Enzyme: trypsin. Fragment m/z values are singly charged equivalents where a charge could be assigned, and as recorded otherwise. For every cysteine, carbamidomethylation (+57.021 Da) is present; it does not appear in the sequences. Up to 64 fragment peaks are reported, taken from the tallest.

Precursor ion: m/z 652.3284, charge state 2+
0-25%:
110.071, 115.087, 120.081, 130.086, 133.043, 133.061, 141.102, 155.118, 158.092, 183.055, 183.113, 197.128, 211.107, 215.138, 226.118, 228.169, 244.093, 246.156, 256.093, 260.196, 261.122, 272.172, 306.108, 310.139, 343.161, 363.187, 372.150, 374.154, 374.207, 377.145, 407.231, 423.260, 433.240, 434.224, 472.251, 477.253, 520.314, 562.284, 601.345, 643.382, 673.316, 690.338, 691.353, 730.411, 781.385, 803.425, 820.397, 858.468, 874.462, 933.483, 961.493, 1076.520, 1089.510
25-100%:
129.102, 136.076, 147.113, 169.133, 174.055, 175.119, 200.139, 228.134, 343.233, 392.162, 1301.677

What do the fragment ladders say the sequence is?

The neutral mass of the precursor (m/z 652.3284, 2+) is 1302.642 Da.

Reading the y ions from the C-terminus, with water plus a proton (19.018) as the start:
y1 147.113: +128.095 = K
y3 363.187: +216.074 = a mass that would fit D + T, or E + S
y4 434.224: +71.037 = A
y5 562.284: +128.060 = Q
y6 690.338: +128.054 = Q
y7 803.425: +113.087 = L/I
y8 874.462: +71.037 = A
y9 961.493: +87.031 = S
y10 1076.520: +115.027 = D
Intact peptide (MH+) less the final y ion: 227.13 = a mass that would fit A + R, or L/I + N, or Q + V

The b ions, taken from the N-terminus, build up from a proton (1.007):
b2 228.134: +227.127 = a mass that would fit A + R, or L/I + N, or Q + V
b3 343.161: +115.027 = D

Combined: (227.127 Da)DSALQQA(216.074 Da)K. These steps give only the mass of each gap. Leu and Ile weigh the same, so both are written L.

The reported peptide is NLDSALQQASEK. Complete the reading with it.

- NL: calculated 227.127, observed 227.127
- SE: calculated 216.075, observed 216.074
Whole peptide: calculated 1302.642 Da, measured 1302.642.

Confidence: very strong
What each peak is: 129.102 = y1-H2O | 130.086 = y1-NH3 | 147.113 = y1 | 200.139 = a2 | 211.107 = b2-NH3 | 228.134 = b2 | 343.161 = b3 | 363.187 = y3 | 434.224 = y4 | 562.284 = y5 | 673.316 = y6-NH3 | 690.338 = y6 | 803.425 = y7 | 874.462 = y8 | 961.493 = y9 | 1076.520 = y10